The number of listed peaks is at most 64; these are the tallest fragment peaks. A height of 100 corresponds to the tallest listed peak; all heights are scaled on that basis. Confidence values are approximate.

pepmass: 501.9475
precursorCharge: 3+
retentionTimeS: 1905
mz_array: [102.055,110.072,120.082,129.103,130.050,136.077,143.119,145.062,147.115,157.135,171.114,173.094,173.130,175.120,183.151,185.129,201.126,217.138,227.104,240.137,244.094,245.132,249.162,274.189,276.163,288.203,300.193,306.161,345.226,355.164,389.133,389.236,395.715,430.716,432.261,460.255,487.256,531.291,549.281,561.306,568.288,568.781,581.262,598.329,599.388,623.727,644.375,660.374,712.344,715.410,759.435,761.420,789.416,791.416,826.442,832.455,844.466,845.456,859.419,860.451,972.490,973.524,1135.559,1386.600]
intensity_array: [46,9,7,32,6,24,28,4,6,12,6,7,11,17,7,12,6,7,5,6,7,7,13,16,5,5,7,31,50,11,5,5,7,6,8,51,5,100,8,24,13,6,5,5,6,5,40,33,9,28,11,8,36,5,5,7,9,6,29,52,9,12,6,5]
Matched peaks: y1 (175.120); y2 (288.203); y3 (345.226); y4 (460.255); y5 (531.291); y6 (644.375); y7 (715.410); y8 (844.466); b4 (432.261); b5 (561.306); b6 (660.374); b7 (789.416); b8 (860.451); b9 (973.524); y8-H2O (826.442); a7 (761.420); a8 (832.455); int GL-CO (143.119); int AL-CO (157.135); int GL (171.114); int AL (185.129); int ADG (244.094); imm. E (102.055); imm. F (120.082)
Proposed peptides:
1. KFGVEVEALADGLR (0.99)
PTMs: none; Monoisotopic mass: 1502.8093 Da; Precursor mass error: +7.6 ppm; Backbone bonds with an ion: 10 of 13; Protein: 3-phosphoshikimate 1-carboxyvinyltransferase (aroA, A0A1M6HH97); Observed mass: 1502.821 Da; Order taken from the database: K1-V4
Probably mixed in: EKDPEATVYIFYKDMR/4 at m/z 502.00, with y2 (306.161); y4 (549.281); y5 (712.344); y6 (859.419); y8 (1135.559)

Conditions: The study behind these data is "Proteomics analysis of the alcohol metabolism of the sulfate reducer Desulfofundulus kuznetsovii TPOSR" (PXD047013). Derived from Desulfofundulus sp. TPOSR. Sample details: strain: TPOSR (DSM 110707); genome: GCF_011393055.1; material: cells; treatment: lactate (20 mM) as electron donor; time: mid-exponential phase. Digested with trypsin. Precursors were fragmented using HCD; instrument: Orbitrap Exploris 480.